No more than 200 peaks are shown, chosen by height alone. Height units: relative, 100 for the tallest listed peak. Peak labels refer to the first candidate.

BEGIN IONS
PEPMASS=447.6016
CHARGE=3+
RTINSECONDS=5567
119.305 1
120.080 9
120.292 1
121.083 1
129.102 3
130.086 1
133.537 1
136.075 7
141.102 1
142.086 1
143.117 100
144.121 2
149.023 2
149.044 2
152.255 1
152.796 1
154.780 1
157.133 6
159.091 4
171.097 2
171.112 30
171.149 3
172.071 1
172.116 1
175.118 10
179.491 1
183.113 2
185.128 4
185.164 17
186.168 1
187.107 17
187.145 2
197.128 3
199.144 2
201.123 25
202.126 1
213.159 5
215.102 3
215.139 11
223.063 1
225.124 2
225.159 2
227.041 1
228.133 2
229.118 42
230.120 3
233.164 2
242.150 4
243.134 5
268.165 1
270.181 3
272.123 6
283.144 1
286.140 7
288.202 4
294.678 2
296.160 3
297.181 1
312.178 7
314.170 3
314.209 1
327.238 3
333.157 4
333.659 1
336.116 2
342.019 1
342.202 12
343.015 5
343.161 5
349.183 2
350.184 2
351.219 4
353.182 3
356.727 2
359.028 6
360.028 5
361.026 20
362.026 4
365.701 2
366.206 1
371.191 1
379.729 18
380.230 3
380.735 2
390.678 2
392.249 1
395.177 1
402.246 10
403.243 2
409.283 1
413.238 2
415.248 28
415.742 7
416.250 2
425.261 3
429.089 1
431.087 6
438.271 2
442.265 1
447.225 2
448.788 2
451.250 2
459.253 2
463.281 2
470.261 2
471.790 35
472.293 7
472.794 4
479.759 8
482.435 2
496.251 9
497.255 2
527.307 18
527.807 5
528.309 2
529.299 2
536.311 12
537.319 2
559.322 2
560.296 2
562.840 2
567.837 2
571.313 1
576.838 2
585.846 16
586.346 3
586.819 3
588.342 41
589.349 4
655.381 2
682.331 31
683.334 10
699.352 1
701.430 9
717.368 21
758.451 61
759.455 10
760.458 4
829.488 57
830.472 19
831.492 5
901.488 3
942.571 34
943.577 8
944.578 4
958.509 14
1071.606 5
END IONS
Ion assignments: 175.118 (y1 +R), 288.202 (y2 +I), 402.246 (y3 +N), 588.342 (y4 +K[Carboxymethyl]), 294.678 (y4++), 701.430 (y5 +I), 351.219 (y5++), 758.451 (y6 +G), 379.729 (y6++), 829.488 (y7 +A), 415.248 (y7++), 942.571 (y8 +L), 471.790 (y8++), 1071.606 (y9 +E), 536.311 (y9++), 585.846 (y10++ +V), 171.112 (b2 +AV), 270.181 (b3 +V), 463.281 (y8-NH3++), 576.838 (y10-H2O++), 143.117 (a2), 157.133 (int LA-CO), 171.149 (int VV-CO), 185.128 (int LA), 199.144 (int VV), 201.123 (int VE-CO), 215.139 (int EL-CO), 225.124 (int EL-H2O), 228.133 (int NI), 229.118 (int VE), 242.150 (int LAG), 243.134 (int EL), 296.160 (int ELA-H2O), 314.170 (int ELA), 342.202 (int VEL), 371.191 (int ELAG), 413.238 (int VELA), 144.121 (a2 isotope), 172.116 (b2 isotope), 202.126 (int VE-CO isotope), 230.120 (int VE isotope), 380.230 (y6++ isotope), 472.293 (y8++ isotope), 472.794 (y8++ 2nd isotope), 586.346 (y10++ isotope), 589.349 (y4 isotope), 759.455 (y6 isotope), 760.458 (y6 2nd isotope), 943.577 (y8 isotope), 944.578 (y8 2nd isotope)
Plausible peptides: {"AVVELAGIK[Carboxymethyl]NIR": "moderate, 75%", "none of these": "very weak, 25%"}

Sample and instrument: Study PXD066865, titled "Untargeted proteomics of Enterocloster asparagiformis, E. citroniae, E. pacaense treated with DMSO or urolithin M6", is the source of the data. Sample details: material: cell lysate; treatment: vehicle (DMSO); time: 4 h. Proteins were cut into peptides with trypsin. Run on Orbitrap Fusion.